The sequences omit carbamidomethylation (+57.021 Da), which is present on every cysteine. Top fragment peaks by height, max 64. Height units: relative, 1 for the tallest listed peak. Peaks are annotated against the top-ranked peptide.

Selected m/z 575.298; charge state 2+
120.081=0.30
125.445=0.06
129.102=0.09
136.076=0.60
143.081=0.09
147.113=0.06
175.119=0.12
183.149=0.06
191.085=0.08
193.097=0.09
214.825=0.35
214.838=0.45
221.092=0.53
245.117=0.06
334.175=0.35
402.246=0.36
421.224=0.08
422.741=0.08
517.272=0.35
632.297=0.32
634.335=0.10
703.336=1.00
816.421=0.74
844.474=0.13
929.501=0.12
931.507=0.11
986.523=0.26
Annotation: 175.12 = y1 +R | 402.25 = y3 +NL | 517.27 = y4 +D | 632.30 = y5 +D | 703.34 = y6 +A | 816.42 = y7 +L | 929.50 = y8 +L | 986.52 = y9 +G | 221.09 = b2 +YG | 334.18 = b3 +L | 193.10 = a2 | 136.08 = immonium Y
Candidate: YGLLADDNLR
Confidence: firm
Chemical formula: C50H80N14O17
Calculated mass: 1148.5826 Da
Matched intensity: 70%
Observed mass: 1148.581 Da
Stretches of unproven order: N8-L9

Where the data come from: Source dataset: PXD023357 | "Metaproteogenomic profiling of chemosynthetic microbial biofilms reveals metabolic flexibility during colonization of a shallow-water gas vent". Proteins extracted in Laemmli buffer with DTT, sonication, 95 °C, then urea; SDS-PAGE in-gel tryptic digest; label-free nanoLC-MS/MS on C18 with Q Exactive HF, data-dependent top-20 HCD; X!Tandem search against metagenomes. The sample: organism: microbial mat metagenome (Epsilon- and Gammaproteobacteria); material: filamentous microbial biofilm; setting: shallow-water marine gas vent, about 3 m depth; extract: total protein, Laemmli buffer and urea, in-gel trypsin digest; method: label-free nanoLC-MS/MS, C18, Q Exactive HF, data-dependent acquisition. Digestion was done with trypsin.